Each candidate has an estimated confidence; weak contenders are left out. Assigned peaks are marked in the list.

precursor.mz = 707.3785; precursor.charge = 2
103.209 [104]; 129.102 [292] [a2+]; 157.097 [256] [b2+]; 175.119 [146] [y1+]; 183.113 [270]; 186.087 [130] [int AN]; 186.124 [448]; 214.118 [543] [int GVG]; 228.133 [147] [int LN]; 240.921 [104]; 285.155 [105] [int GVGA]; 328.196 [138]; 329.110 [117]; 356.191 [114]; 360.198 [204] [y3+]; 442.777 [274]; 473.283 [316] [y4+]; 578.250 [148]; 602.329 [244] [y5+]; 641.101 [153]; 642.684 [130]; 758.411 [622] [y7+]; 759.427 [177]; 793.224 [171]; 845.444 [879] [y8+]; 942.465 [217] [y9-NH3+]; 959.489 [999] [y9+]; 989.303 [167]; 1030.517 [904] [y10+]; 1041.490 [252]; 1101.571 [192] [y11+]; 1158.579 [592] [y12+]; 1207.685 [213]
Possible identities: {"VGVGAANSGVELNAR": "almost certain"}
Mods: none
Share of listed intensity explained: 69%
Backbone bonds with an ion: 11 of 14
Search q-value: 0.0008
Residues whose order the peaks leave open: V1-G2, G9-V10, N13-A14

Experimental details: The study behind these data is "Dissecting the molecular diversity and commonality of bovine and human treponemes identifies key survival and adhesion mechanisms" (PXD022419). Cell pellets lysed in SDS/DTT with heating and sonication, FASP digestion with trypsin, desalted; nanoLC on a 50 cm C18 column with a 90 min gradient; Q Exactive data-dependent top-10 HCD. Recorded for this sample: material: cell pellet. Protein digestion was performed with trypsin. Instrument | Q Exactive.